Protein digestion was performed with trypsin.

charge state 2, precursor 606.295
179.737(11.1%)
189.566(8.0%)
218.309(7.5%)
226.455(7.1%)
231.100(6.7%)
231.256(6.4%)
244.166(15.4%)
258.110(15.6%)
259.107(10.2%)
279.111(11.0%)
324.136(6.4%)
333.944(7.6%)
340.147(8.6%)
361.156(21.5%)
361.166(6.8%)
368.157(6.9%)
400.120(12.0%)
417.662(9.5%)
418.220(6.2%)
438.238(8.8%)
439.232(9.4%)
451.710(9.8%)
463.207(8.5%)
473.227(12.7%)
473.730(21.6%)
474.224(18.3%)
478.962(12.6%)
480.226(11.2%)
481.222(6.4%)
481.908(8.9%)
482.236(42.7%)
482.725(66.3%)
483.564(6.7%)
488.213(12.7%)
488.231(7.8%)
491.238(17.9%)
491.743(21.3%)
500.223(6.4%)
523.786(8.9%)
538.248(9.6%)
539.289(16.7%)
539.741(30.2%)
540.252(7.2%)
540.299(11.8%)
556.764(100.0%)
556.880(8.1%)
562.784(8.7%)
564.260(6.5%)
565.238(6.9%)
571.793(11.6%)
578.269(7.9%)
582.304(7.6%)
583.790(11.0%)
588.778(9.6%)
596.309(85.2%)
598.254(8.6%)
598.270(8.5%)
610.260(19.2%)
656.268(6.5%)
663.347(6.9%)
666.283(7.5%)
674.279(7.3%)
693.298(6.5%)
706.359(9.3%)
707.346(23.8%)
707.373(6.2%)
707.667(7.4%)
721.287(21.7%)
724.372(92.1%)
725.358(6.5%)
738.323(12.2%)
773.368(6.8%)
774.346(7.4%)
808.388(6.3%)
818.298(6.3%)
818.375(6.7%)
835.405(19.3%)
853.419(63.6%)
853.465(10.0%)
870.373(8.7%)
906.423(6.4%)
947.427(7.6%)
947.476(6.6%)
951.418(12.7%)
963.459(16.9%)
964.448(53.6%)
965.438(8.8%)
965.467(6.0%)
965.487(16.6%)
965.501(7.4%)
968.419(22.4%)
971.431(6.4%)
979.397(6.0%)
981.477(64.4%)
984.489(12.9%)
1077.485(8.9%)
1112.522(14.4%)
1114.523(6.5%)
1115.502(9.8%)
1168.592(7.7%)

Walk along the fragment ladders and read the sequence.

Neutral mass 1210.575 Da (precursor m/z 606.295, 2+).

y-ion series, C-terminus onward, starting at 19.018 (water plus a proton):
y2 244.166: +225.148 = a gap, perhaps K + P
y3 438.238: +194.072 = H(+57.02)
y4 539.289: +101.051 = T
y5 596.309: +57.020 = G
y6 724.372: +128.063 = Q
y7 853.419: +129.047 = E
y8 981.477: +128.058 = Q
y9 1112.522: +131.045 = M
From: last y ion; to: whole peptide (MH+); difference: 99.06 = V

The b ions, taken from the N-terminus, build up from a proton (1.007):
b 488.213: +487.206 = a stretch that the mass alone does not identify
b 774.346: +286.133 = a stretch that the mass alone does not identify
b 968.419: +194.073 = H(+57.02)
End of the b ladder to MH+ - H2O: 225.15 = a gap, perhaps K + P

That gives VMQEQGTH(+57.02)<gap 225.148>; these steps do not settle the rest.

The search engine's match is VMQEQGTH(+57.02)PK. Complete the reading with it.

225.148: PK, 225.148 by calculation
Its calculated mass is 1210.576 Da, and the precursor gives 1210.575.

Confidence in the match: 90%
Assigned peaks: y2 (244.166) | int(QE) (258.110) | y3 (438.238) | y8-H2O++ (482.236) | y8-NH3++ (482.725) | b4 (488.213) | y8++ (491.238) | y8++ isotope (491.743) | y4 (539.289) | y9++ (556.764) | y5 (596.309) | b5-H2O (598.270) | b6-NH3 (656.268) | y6-H2O (706.359) | y6-NH3 (707.346) | y6 (724.372) | b7 (774.346) | y7-H2O (835.405) | y7 (853.419) | b8-NH3 (951.418) | y8-H2O (963.459) | y8-NH3 (964.448) | b8 (968.419) | y8 (981.477) | y9 (1112.522)